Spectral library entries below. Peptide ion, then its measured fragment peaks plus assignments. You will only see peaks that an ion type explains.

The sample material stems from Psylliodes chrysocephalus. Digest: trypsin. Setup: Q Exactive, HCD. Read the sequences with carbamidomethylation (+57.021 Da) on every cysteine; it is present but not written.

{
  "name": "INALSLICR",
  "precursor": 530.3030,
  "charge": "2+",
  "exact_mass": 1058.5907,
  "mz": [86.0969, 158.0921, 175.1189, 183.1129, 186.0872, 199.1805, 200.1397, 201.1230, 211.1080, 227.1755, 228.1342, 299.1710, 448.2331, 561.3185, 648.3497, 761.4333, 832.4704, 946.5143],
  "y": [100, 5, 32, 8, 6, 10, 9, 6, 8, 11, 40, 33, 9, 11, 51, 20, 30, 12],
  "assignment": ["Imm-L/I", "y1-17", "y1", "int LS-18", "int NA", "int LI-28", "a2", "int LS", "b2-17", "int LI", "b2", "b3", "y3", "y4", "y5", "y6", "y7", "y8"]
}
Posterior probability: 0.99

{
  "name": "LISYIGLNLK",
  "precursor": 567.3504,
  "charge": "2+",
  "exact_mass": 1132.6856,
  "mz": [84.0813, 86.0969, 129.1024, 130.0863, 136.0757, 147.1126, 199.1805, 201.1230, 223.1078, 227.1753, 228.1352, 251.1011, 260.1977, 285.1555, 296.1955, 314.2070, 357.2130, 364.1864, 374.2396, 398.2387, 421.2069, 487.3227, 544.3461, 657.4287, 820.4963, 907.5249],
  "y": [4, 86, 6, 2, 7, 6, 100, 4, 8, 31, 3, 6, 3, 5, 5, 5, 4, 5, 11, 5, 3, 4, 21, 15, 8, 53],
  "assignment": ["Imm-K-17", "Imm-L/I", "y1-18", "y1-17", "Imm-Y", "y1", "a2", "int IS", "int SY-28", "b2", "int LN", "int SY", "y2", "int GLN", "b3-18", "b3", "y3-17", "int ISY", "y3", "int IGLN", "int SYIG", "y4", "y5", "y6", "y7", "y8"]
}
Posterior probability: 0.99

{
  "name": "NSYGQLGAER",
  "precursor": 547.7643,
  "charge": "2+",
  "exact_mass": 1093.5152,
  "mz": [86.0969, 87.0555, 136.0757, 174.0874, 175.1181, 202.0824, 347.1327, 348.1220, 365.1440, 432.2203, 545.3071, 673.3592, 730.3834, 893.4424],
  "y": [47, 12, 85, 48, 26, 47, 17, 32, 18, 47, 40, 15, 100, 58],
  "assignment": ["Imm-L/I", "a1", "Imm-Y", "a2", "y1", "b2", "b3-18", "b3-17", "b3", "y4", "y5", "y6", "y7", "y8"]
}
Posterior probability: 0.99

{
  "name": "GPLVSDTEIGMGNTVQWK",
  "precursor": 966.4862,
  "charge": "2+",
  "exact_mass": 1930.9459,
  "mz": [155.0814, 240.1706, 268.1653, 333.1902, 339.2387, 367.2346, 443.2399, 444.2242, 461.2491, 832.4296, 1020.4932, 1133.5782, 1262.6144, 1363.6688, 1478.7045, 1565.7258],
  "y": [46, 19, 100, 32, 60, 27, 15, 17, 24, 27, 85, 37, 17, 21, 20, 71],
  "assignment": ["b2", "a3", "b3", "y2", "a4", "b4", "y3-18", "y3-17", "y3", "y7", "y9", "y10", "y11", "y12", "y13", "y14"]
}
Posterior probability: 0.90